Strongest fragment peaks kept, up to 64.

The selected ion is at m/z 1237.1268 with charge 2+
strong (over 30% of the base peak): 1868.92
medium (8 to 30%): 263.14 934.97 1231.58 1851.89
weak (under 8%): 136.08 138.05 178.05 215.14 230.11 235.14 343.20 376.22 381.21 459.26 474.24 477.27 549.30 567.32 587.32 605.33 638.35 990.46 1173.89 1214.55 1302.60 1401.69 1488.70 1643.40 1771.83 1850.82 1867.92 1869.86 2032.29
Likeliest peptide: YVLTQPPSVSVAPGQTARITC[+57.0215]GGN
Estimated confidence: 0.90
PTMs: carbamidomethylation on C21; Elemental formula: C106H173N31O35S; Calculated monoisotopic mass: 2472.2431 Da; Mass error: -1.6 ppm; Intensity explained: 89%; Bond coverage: 8 of 23; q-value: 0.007; Protein: Immunoglobulin lambda variable 3-21 (IGLV3-21, P80748); Precursor neutral mass: 2472.239 Da
Ions assigned:
- Imm-Y, 136.08
- internal LT, 215.14
- internal TQ, 230.11
- a2+, 235.14
- b2+, 263.14
- internal LTQ, 343.20
- b3+, 376.22
- internal PPSV, 381.21
- b4-H2O+, 459.26
- b4+, 477.27
- b5-H2O+, 587.32
- b5+, 605.33
- y19++, 934.97
- y20-NH3++, 990.46
- y12-NH3+, 1214.55
- y12+, 1231.58
- y13+, 1302.60
- y14+, 1401.69
- y15+, 1488.70
- y19-NH3+, 1851.89
- y19+, 1868.92

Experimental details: Species of origin: Homo sapiens. Experimental condition: material: blood plasma; extract: acetonitrile precipitation and HLB solid-phase extraction (peptides). The experiment did not involve protease digestion of the sample. The measurements were made on Q Exactive.